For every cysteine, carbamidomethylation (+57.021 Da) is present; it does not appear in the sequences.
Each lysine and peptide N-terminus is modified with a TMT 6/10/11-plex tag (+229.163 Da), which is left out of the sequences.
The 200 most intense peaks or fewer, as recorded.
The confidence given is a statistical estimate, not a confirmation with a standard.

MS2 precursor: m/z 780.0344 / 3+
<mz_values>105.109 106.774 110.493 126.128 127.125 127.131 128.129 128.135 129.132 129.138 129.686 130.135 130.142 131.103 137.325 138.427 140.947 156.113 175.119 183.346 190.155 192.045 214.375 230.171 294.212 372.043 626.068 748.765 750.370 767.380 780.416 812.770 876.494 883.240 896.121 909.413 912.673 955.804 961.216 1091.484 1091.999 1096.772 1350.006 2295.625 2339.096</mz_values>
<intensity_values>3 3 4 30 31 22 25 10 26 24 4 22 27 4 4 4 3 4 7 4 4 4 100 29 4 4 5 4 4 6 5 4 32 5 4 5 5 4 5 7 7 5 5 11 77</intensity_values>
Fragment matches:
| m/z | ion |
|---|---|
| 126.128 | reporter |
| 127.125 | reporter |
| 127.131 | reporter |
| 128.129 | reporter |
| 128.135 | reporter |
| 129.132 | reporter |
| 129.138 | reporter |
| 130.135 | reporter |
| 130.142 | reporter |
| 175.119 | y1 |
| 230.171 | tag ion |
| 767.380 | b5 |
| 876.494 | y5 |
Interpretation: YESASMSSTCEPCKSR 60%
Observed mass: 2337.081 Da

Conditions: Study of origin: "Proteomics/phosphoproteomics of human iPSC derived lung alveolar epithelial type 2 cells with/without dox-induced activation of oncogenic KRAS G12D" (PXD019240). The sample comes from Homo sapiens. Experimental condition: strain: iPSC line with NKX2-1 GFP and SFTPC tdTomato reporters; material: iPSC-derived alveolar epithelial type 2 cells; genotype: doxycycline-inducible KRAS G12D in AAVS1; extract: whole proteome; tmt mix: doxycycline vs vehicle. Proteins were cut into peptides with trypsin. Tandem mass spectra were obtained on Q Exactive HF-X. Processing: isotope clusters collapsed and converted to charge 1; other peaks left as measured.